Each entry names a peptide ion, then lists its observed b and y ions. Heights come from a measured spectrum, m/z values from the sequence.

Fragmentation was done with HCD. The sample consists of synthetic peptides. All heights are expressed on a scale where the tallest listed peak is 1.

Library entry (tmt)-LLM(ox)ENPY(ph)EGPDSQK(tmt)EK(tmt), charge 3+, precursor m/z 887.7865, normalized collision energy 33
1584.685,0.030 <b11>
1372.606,0.020 <b9>
1346.768,0.040 <y8>
1315.584,0.040 <b8>
1289.747,0.020 <y7>
1160.053,0.020 <y15^2>
1143.542,0.020 <b15^2>
1079.021,0.010 <b14^2>
1077.667,0.040 <y5>
1029.993,0.020 <y13^2>
965.472,0.080 <y12^2>
908.450,0.390 <y11^2>
862.576,0.040 <y3>
846.459,0.310 <b5>
738.409,0.080 <y9^2>
732.416,0.090 <b4>
673.888,0.460 <y8^2>
645.377,0.200 <y7^2>
603.374,0.070 <b3>
596.851,0.020 <y6^2>
539.337,1.000 <y5^2>
505.318,0.090 <y2>
495.821,0.060 <y4^2>
456.338,0.230 <b2>
431.792,0.070 <y3^2>
376.276,0.210 <y1>
343.254,0.300 <b1>

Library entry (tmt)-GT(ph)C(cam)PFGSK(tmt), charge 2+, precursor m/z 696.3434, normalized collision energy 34
924.481,1.000 <y6>
764.450,1.000 <y5>
667.398,0.150 <y4>
628.236,0.110 <b3>
520.329,0.230 <y3>
468.206,0.430 <b2>
463.308,0.120 <y2>
382.729,0.050 <y5^2>
376.276,0.340 <y1>
287.192,0.250 <b1>

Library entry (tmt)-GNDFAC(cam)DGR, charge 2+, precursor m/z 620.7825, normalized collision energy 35
1066.446,0.020 <b8>
1009.425,0.140 <b7>
894.398,0.020 <b6>
734.367,0.080 <b5>
725.304,0.130 <y6>
663.330,0.080 <b4>
578.235,0.020 <y5>
516.262,0.320 <b3>
507.198,0.010 <y4>
401.235,0.030 <b2>
347.167,0.030 <y3>
287.192,0.030 <b1>
232.140,1.000 <y2>
175.119,0.080 <y1>

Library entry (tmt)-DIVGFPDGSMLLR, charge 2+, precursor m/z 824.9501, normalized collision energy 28
1474.781,0.070 <b12>
1304.703,0.130 <y12>
1248.613,0.050 <b10>
1191.619,0.200 <y11>
1117.573,0.070 <b9>
1092.551,0.300 <y10>
1035.529,0.060 <y9>
973.519,0.550 <b7>
888.461,0.290 <y8>
761.440,0.430 <b5>
676.381,1.000 <y6>
614.371,0.200 <b4>
557.350,0.450 <b3>
458.281,0.340 <b2>
401.287,0.040 <y3>
345.197,0.450 <b1>
175.119,0.210 <y1>

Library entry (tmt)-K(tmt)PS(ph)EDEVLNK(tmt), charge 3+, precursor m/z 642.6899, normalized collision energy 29
1075.583,0.120 <y7>
946.541,0.100 <y6>
831.514,0.410 <y5>
775.897,0.060 <b9^2>
718.876,0.080 <b8^2>
702.471,0.290 <y4>
662.333,0.260 <b7^2>
612.799,0.340 <b6^2>
603.403,0.730 <y3>
587.428,0.390 <b1>
548.278,0.420 <b5^2>
490.765,0.070 <b4^2>
490.319,0.560 <y2>
426.243,0.100 <b3^2>
376.276,0.380 <y1>
342.744,0.040 <b2^2>
294.218,1.000 <b1^2>

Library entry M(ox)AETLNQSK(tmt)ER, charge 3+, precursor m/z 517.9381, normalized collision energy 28
702.886,0.400 <y10^2>
667.367,1.000 <y9^2>
602.846,0.820 <y8^2>
552.322,0.240 <y7^2>
495.780,0.380 <y6^2>
449.170,0.030 <b4>
438.759,0.060 <y5^2>
374.729,0.060 <y4^2>
348.122,0.110 <b3>
219.080,0.220 <b2>
175.119,0.040 <y1>

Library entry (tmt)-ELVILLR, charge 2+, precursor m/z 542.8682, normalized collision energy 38
910.617,0.107 <b6>
797.533,0.500 <b5>
726.524,0.250 <y6>
684.449,0.857 <b4>
613.440,0.107 <y5>
571.365,0.679 <b3>
514.371,0.036 <y4>
472.297,0.286 <b2>
401.287,0.036 <y3>
359.213,0.250 <b1>
288.203,0.071 <y2>
175.119,1.000 <y1>

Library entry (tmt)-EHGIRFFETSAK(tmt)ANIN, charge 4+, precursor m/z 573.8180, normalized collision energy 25
752.891,0.029 <b11^2>
720.737,0.588 <b15^3>
717.372,0.059 <b10^2>
683.042,1.000 <b14^3>
673.856,0.088 <b9^2>
645.353,0.632 <y15^3>
645.028,0.500 <b13^3>
623.333,0.088 <b8^2>
621.349,0.588 <b12^3>
478.584,0.015 <b10^3>
449.573,0.059 <b9^3>
431.225,0.015 <y4>
415.891,0.015 <b8^3>
246.145,0.147 <y2>
133.061,0.294 <y1>

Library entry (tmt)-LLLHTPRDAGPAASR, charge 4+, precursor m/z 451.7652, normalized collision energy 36
807.529,0.020 <b5>
744.363,0.130 <y8>
731.400,0.020 <y14^2>
706.481,0.040 <b4>
674.858,0.030 <y13^2>
652.388,0.360 <b10^2>
629.337,0.160 <y7>
623.877,0.040 <b9^2>
618.316,0.210 <y12^2>
588.359,0.070 <b8^2>
569.422,0.830 <b3>
558.299,0.100 <y6>
549.786,0.480 <y11^2>
530.845,0.020 <b7^2>
501.278,0.150 <y5>
499.262,0.850 <y10^2>
456.338,1.000 <b2>
450.736,0.040 <y9^2>
435.261,0.030 <b10^3>
412.546,0.060 <y12^3>
404.225,0.440 <y4>
392.575,0.040 <b8^3>
353.744,0.110 <b4^2>
343.254,0.570 <b1>
333.188,0.280 <y3>
279.653,0.010 <y6^2>
262.151,0.080 <y2>
251.143,0.170 <y5^2>
175.119,0.250 <y1>

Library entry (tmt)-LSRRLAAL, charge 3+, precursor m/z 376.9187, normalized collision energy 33
586.387,0.059 <b3>
543.361,0.088 <y5>
499.327,0.177 <b7^2>
463.809,0.235 <b6^2>
428.290,0.088 <b5^2>
393.751,0.147 <y7^2>
371.748,0.206 <b4^2>
350.235,0.059 <y6^2>
343.254,0.088 <b1>
293.697,0.147 <b3^2>
203.139,0.323 <y2>
132.102,1.000 <y1>

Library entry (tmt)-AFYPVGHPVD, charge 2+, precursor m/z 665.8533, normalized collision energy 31
1001.541,0.600 <b7>
864.482,1.000 <b6>
807.460,0.290 <b5>
720.367,0.040 <y7>
708.392,0.060 <b4>
611.339,0.580 <b3>
599.335,0.130 <b9^2>
549.800,0.050 <b8^2>
524.246,0.040 <y5>
501.274,0.440 <b7^2>
467.225,0.030 <y4>
448.276,0.130 <b2>
330.166,0.600 <y3>
301.207,0.050 <b1>
233.113,0.060 <y2>